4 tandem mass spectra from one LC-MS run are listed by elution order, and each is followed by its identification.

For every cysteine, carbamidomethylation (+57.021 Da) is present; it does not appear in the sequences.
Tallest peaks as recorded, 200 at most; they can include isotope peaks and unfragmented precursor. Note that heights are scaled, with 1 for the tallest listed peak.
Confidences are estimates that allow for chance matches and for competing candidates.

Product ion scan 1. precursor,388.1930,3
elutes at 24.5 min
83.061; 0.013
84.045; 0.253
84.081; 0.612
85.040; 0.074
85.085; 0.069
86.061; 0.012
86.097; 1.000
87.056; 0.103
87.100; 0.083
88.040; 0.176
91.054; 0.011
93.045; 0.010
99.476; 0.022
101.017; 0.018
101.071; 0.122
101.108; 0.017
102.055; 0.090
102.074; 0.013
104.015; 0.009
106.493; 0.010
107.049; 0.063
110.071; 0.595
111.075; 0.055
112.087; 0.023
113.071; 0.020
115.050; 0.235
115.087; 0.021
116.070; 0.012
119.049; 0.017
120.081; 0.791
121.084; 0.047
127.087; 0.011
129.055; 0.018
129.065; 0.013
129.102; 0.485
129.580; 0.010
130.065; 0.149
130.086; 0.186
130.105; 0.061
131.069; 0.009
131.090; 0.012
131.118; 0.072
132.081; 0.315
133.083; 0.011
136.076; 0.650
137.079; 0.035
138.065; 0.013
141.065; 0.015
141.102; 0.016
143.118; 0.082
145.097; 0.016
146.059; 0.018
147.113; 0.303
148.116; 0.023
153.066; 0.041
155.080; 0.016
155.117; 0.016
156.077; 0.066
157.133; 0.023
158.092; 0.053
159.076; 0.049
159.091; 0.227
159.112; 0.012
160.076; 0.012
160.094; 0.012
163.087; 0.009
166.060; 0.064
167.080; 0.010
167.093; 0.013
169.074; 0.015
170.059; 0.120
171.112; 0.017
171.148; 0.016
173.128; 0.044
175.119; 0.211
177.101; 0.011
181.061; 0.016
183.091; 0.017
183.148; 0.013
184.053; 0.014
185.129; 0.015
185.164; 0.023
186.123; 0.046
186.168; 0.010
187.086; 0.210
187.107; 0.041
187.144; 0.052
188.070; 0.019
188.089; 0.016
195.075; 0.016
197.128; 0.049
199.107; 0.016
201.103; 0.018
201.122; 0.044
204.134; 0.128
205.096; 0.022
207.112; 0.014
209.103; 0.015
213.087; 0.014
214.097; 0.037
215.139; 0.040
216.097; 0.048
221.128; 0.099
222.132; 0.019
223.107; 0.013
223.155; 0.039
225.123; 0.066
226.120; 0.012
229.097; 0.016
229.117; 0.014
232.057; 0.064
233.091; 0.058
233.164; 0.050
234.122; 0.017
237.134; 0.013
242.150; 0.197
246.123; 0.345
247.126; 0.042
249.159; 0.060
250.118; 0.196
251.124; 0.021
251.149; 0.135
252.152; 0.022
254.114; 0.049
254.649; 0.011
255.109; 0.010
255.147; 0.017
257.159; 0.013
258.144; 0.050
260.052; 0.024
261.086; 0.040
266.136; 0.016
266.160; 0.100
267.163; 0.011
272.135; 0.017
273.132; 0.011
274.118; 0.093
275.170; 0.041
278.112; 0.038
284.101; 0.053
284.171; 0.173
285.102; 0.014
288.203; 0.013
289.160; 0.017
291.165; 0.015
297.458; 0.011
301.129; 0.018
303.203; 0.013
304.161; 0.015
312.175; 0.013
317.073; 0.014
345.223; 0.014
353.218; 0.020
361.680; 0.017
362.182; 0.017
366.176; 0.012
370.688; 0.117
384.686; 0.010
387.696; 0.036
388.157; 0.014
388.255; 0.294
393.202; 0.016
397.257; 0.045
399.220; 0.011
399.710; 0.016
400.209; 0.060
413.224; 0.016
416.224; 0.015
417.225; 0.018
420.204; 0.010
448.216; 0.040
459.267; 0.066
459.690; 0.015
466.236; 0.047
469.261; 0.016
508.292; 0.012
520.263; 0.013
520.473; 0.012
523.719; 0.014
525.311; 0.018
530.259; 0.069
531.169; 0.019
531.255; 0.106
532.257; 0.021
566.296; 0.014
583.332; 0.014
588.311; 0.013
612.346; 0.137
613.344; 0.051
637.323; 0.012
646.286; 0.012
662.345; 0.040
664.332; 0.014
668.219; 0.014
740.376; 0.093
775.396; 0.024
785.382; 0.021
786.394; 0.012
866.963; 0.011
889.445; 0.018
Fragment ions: y1 +K = 147.11; y2 +H = 284.17; y3 +L = 397.26; y4 +Q = 525.31; y5 +S = 612.35; y6 +Y = 775.40; y7 +N = 889.45; b2 +SW = 274.12; y1-H2O = 129.10; y1-NH3 = 130.09; y2-H2O = 266.16; y4-NH3 = 508.29; y4-NH3(2+) = 254.65; a2 = 246.12; int SQLH = 466.24; immonium Q-NH3 = 84.05; immonium K-NH3 = 84.08; immonium L/I = 86.10; immonium N = 87.06; immonium Q = 101.07; immonium K = 101.11; immonium H = 110.07; immonium Y = 136.08; immonium W = 159.09; immonium K-NH3 M+1 = 85.09; immonium L/I M+1 = 87.10; immonium Q M+1 = 102.07; immonium H M+1 = 111.08; y1-NH3 M+1 = 131.09; immonium Y M+1 = 137.08; y1 M+1 = 148.12; immonium W M+1 = 160.09; a2 M+1 = 247.13; y2-H2O M+1 = 267.16; y5 M+1 = 613.34
Peptide matches:
#1 SWNYSQLHK, 0.98
Cleavages seen: 7 of 8
Protein: Transcription factor CBF/NF-Y/archaeal histone domain-containing protein (PTTT1_LOCUS20900, A0A8J9SV67)
Protein positions: 49-57

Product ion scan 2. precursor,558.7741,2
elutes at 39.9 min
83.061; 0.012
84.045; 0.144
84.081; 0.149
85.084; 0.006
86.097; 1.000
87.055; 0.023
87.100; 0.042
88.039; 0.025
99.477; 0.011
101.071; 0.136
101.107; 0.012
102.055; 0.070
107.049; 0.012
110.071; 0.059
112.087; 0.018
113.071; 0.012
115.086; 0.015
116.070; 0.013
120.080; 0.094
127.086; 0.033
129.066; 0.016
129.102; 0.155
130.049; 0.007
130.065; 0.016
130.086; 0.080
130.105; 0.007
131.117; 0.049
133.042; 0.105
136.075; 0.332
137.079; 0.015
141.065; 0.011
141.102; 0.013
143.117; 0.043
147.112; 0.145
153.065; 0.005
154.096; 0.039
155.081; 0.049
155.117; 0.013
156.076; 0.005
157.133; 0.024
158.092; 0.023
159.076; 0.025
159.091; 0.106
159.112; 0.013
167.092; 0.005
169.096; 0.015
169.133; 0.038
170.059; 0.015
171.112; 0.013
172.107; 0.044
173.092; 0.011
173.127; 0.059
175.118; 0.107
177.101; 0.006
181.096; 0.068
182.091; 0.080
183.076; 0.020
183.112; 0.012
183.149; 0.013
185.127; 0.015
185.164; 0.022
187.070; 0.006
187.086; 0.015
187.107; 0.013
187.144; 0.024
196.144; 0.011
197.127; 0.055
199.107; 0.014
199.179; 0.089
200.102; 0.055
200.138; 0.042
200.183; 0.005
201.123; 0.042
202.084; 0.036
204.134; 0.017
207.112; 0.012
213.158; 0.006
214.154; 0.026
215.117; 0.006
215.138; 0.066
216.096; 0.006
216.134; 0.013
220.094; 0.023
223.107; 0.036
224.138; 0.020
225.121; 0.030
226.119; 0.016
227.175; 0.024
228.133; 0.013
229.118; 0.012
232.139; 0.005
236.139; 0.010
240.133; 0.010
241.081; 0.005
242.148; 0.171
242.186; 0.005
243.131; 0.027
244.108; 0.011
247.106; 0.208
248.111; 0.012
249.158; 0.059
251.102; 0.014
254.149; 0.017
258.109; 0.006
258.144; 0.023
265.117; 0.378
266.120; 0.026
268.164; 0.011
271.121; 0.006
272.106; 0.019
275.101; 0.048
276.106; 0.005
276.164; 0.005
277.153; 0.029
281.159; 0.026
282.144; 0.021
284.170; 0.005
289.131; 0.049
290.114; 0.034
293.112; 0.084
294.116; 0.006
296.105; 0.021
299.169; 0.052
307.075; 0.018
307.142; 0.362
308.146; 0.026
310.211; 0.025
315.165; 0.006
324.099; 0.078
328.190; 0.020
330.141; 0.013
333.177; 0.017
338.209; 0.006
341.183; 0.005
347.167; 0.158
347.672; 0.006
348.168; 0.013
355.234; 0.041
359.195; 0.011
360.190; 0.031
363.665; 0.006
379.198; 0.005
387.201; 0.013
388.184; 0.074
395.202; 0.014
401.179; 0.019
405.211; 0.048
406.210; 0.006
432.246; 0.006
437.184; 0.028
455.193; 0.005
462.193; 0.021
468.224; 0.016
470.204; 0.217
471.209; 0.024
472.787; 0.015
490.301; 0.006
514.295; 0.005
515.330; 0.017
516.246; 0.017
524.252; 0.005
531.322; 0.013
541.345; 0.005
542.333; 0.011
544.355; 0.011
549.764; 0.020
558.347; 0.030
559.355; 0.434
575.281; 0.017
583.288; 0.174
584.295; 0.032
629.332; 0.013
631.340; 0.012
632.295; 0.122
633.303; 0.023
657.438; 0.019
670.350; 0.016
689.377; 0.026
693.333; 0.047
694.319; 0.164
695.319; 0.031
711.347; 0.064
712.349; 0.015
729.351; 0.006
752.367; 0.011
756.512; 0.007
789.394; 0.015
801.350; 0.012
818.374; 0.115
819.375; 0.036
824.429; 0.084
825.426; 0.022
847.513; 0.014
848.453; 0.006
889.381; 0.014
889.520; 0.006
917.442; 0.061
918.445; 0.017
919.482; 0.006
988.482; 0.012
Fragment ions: y1 +K = 147.11; y2 +C = 307.14; y3 +Y = 470.20; y4 +L = 583.29; y5 +Q = 711.35; y6 +L = 824.43; b2 +EY = 293.11; y1-H2O = 129.10; y1-NH3 = 130.09; y2-H2O = 289.13; y2-NH3 = 290.11; y5-NH3 = 694.32; b2-H2O = 275.10; b3-H2O = 388.18; b4-H2O = 516.25; b5-H2O = 629.33; a1 = 102.06; a2 = 265.12; p-H2O(2+) = 549.76; int LQ-CO = 214.15; int LQ = 242.15; int YL-CO = 249.16; int YL = 277.15; int YC-CO = 296.11; int YC = 324.10; int LQL = 355.23; int YLQ = 405.21; int LYC = 437.18; immonium E-H2O = 84.05; immonium K-NH3 = 84.08; immonium L/I = 86.10; immonium Q = 101.07; immonium K = 101.11; immonium C(cam) = 133.04; immonium Y = 136.08; immonium K-NH3 M+1 = 85.08; immonium L/I M+1 = 87.10; immonium Y M+1 = 137.08; a2 M+1 = 266.12; b2-H2O M+1 = 276.11; b2 M+1 = 294.12; y2 M+1 = 308.15; y3 M+1 = 471.21; y4 M+1 = 584.30; y5-NH3 M+1 = 695.32; y5 M+1 = 712.35; y6 M+1 = 825.43
Peptide matches:
#1 EYLQLYCK, 0.99
Cleavages seen: 6 of 7
Protein: TCTP domain-containing protein (PTTT1_LOCUS6564, A0A8J9SZ97)
Protein positions: 53-60

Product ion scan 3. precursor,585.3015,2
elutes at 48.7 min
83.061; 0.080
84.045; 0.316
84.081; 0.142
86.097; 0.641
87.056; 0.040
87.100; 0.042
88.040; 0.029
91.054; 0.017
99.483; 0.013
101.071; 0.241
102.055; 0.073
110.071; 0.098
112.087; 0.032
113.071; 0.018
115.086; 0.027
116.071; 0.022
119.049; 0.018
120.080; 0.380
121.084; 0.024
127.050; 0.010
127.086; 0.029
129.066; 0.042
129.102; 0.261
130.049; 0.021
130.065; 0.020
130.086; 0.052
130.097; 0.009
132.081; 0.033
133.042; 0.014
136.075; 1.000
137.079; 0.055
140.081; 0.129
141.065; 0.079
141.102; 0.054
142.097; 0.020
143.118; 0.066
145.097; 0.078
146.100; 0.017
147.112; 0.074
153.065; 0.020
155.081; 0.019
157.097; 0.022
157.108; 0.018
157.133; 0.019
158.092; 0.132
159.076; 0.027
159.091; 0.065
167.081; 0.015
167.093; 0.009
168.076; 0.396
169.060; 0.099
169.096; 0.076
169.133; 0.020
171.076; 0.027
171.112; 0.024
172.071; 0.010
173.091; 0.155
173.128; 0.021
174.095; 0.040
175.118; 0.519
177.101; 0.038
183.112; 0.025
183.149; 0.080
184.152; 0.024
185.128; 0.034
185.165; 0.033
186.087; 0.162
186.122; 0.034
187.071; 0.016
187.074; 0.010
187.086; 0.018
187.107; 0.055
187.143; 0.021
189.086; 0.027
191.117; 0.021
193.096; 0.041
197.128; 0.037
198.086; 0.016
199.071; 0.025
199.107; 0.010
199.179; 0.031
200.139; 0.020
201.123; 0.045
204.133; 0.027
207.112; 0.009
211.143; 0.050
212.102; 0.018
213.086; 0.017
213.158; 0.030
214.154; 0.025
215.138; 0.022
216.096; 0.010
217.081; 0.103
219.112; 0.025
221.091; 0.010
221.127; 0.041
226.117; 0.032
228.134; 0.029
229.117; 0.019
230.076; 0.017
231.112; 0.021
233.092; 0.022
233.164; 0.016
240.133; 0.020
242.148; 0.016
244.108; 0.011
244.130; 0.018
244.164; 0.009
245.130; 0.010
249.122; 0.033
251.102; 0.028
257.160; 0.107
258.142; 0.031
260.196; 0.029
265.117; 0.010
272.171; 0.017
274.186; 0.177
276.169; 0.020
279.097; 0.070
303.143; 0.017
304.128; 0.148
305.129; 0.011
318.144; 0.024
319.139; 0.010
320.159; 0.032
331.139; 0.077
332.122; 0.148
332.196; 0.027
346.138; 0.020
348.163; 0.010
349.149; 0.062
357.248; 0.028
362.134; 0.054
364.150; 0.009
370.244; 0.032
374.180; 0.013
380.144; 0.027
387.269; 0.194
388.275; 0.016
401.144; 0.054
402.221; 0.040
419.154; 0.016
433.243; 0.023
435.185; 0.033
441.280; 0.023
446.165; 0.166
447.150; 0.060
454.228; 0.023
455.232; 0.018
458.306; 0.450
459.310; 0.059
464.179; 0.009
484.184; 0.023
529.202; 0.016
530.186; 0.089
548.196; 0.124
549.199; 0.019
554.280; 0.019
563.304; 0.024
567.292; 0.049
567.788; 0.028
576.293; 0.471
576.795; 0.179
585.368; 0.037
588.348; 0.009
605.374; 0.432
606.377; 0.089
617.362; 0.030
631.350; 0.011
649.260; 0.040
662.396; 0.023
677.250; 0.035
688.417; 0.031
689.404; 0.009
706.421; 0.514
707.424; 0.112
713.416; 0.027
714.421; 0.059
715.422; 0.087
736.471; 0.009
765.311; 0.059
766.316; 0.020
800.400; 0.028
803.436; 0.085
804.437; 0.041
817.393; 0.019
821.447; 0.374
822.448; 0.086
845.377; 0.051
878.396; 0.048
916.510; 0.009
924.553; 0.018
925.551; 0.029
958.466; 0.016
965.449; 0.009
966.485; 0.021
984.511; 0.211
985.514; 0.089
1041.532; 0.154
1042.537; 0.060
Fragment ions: y1 +R = 175.12; y2 +V = 274.19; y3 +L = 387.27; y4 +A = 458.31; y5 +F = 605.37; y6 +T = 706.42; y7 +D = 821.45; y8 +Y = 984.51; y9 +G = 1041.53; b2 +QG = 186.09; b3 +Y = 349.15; b4 +D = 464.18; y1-H2O = 157.11; y2-NH3 = 257.16; y3-NH3 = 370.24; y4-NH3 = 441.28; y5-NH3 = 588.35; y6-H2O = 688.42; y7-H2O = 803.44; y7-H2O(2+) = 402.22; b2-H2O = 168.08; b2-NH3 = 169.06; b3-H2O = 331.14; b3-NH3 = 332.12; b4-H2O = 446.17; b4-NH3 = 447.15; b5-NH3 = 548.20; b7-H2O = 765.31; b8-H2O = 878.40; a1 = 101.07; a2 = 158.09; p-H2O(2+) = 576.29; int AL-CO = 157.13; int AL = 185.13; int LV-CO = 185.17; int DT-CO = 189.09; int FA-CO = 191.12; int GY-CO = 193.10; int DT-H2O = 199.07; int LV = 213.16; int DT = 217.08; int FA = 219.11; int GY = 221.09; int TF-CO = 221.13; int TF-H2O = 231.11; int TF = 249.12; int YD-CO = 251.10; int YD = 279.10; int TFA = 320.16; int FAL = 332.20; int DTF-H2O = 346.14; int YDT-H2O = 362.13; int DTF = 364.15; int YDT = 380.14; int TFAL = 433.24; int DTFA = 435.19; immonium Q-NH3 = 84.05; immonium L/I = 86.10; immonium D = 88.04; immonium R-NH3 = 112.09; immonium F = 120.08; immonium Y = 136.08; immonium L/I M+1 = 87.10; immonium F M+1 = 121.08; immonium Y M+1 = 137.08; y3 M+1 = 388.28; y4 M+1 = 459.31; b5-NH3 M+1 = 549.20; p-H2O(2+) M+1 = 576.80; y5 M+1 = 606.38; y6 M+1 = 707.42; b7-H2O M+1 = 766.32; y7-H2O M+1 = 804.44; y7 M+1 = 822.45; y8 M+1 = 985.51; y9 M+1 = 1042.54
Peptide matches:
#1 QGYDTFALVR, 0.99
Cleavages seen: 9 of 9
Protein: Divinyl chlorophyllide a 8-vinyl-reductase, chloroplastic (PHATRDRAFT_30690, B7GC47)
Protein positions: 66-75

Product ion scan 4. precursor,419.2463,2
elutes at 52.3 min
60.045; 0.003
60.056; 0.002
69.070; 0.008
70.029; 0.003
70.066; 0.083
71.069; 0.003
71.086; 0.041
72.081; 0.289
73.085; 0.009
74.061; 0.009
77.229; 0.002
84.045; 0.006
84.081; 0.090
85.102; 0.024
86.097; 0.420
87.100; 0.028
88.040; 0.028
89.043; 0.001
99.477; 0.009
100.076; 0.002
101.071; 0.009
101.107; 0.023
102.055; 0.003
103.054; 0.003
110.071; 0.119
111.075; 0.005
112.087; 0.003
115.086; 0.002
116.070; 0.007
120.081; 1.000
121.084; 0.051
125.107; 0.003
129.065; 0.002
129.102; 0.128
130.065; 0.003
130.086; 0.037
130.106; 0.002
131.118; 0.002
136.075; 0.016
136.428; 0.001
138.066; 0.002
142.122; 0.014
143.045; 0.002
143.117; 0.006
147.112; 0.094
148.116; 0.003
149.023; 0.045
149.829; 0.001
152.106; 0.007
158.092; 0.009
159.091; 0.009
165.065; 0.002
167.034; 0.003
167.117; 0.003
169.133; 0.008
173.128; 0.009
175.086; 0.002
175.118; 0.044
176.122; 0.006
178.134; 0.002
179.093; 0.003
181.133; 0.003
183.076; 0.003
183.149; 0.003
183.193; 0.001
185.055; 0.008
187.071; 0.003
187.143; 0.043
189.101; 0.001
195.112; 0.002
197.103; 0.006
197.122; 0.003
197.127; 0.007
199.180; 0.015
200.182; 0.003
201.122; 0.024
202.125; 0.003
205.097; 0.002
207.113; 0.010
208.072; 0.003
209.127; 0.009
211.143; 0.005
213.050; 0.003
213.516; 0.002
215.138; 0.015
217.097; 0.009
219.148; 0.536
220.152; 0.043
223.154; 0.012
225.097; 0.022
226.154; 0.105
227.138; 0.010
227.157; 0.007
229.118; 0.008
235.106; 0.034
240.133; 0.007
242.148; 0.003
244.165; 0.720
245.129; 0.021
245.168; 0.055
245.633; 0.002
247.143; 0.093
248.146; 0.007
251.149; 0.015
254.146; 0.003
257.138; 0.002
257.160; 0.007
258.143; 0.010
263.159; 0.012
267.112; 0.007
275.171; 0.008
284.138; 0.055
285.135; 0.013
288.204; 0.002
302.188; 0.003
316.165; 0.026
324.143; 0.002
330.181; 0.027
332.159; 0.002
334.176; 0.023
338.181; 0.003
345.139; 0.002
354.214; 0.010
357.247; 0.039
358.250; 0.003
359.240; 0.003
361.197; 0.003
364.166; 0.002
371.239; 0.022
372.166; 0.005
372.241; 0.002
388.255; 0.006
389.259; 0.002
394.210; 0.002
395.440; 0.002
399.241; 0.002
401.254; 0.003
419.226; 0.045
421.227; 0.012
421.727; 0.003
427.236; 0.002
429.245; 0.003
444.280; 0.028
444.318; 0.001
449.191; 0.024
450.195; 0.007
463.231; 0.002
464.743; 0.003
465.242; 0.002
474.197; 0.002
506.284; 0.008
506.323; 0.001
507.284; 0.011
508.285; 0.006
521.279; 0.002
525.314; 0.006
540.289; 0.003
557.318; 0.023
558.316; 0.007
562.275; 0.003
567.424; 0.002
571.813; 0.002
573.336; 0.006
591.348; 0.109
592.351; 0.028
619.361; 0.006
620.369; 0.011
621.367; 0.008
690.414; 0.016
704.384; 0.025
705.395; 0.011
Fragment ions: y1 +K = 147.11; y2 +P = 244.17; y3 +I = 357.25; y4 +S = 444.28; y5 +F = 591.35; y6 +V = 690.41; b2 +FV = 247.14; b3 +F = 394.21; y1-H2O = 129.10; y1-NH3 = 130.09; y2-H2O = 226.15; y2-NH3 = 227.14; y5-H2O = 573.34; b4-H2O = 463.23; a2 = 219.15; int SI-CO = 173.13; int IP-CO = 183.15; int SI = 201.12; int FS-CO = 207.11; int IP = 211.14; int FS-H2O = 217.10; int FS = 235.11; int VFS-H2O = 316.17; int VFS = 334.18; immonium S = 60.05; immonium P = 70.07; immonium V = 72.08; immonium K-NH3 = 84.08; immonium L/I = 86.10; immonium K = 101.11; immonium F = 120.08; immonium P M+1 = 71.07; immonium V M+1 = 73.09; immonium L/I M+1 = 87.10; immonium F M+1 = 121.08; y1-H2O M+1 = 130.11; y1 M+1 = 148.12; int SI M+1 = 202.13; a2 M+1 = 220.15; y2-H2O M+1 = 227.16; y2 M+1 = 245.17; b2 M+1 = 248.15; y3 M+1 = 358.25; y5 M+1 = 592.35
Peptide matches:
#1 FVFSIPK, 0.99
Cleavages seen: 6 of 6
Protein: Eukaryotic translation initiation factor 4E (PTTT1_LOCUS26064, A0A8J9TNH2)
Protein positions: 78-84

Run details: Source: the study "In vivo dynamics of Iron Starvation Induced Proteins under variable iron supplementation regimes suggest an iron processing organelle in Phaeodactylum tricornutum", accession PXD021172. In terms of species, the sample is from Phaeodactylum tricornutum. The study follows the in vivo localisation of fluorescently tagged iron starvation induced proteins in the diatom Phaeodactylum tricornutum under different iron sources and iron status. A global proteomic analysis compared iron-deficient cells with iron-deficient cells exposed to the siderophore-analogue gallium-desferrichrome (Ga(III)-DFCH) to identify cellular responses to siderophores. The proteins had been digested by trypsin. Which instrument? Q Exactive Plus.